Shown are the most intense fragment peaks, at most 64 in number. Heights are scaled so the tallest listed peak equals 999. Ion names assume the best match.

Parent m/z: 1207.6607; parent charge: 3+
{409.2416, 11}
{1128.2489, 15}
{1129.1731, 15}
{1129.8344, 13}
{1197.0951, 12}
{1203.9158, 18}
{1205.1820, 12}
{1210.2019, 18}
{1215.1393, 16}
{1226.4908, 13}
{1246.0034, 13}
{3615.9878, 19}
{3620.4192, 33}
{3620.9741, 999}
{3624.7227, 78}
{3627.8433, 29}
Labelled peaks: y(3) (409.2416); prec (3620.9741)
Peptide call: SGTTLLEALDC[Carbamidomethyl]ILPPTRPTDKPLRLPLQDVYK
Est. probability: 0.45
Other candidates: other (0.55)
Neutral mass: 3619.960 Da

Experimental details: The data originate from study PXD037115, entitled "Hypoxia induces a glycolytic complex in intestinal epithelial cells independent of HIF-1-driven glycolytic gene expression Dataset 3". Organism of origin: Homo sapiens. Sample conditions: strain: Caco-2; material: cells. Proteolysis: trypsin. Run on Q Exactive. Peaks come from MaxQuant's processed lists, in which most multiply charged fragments are given as 1+.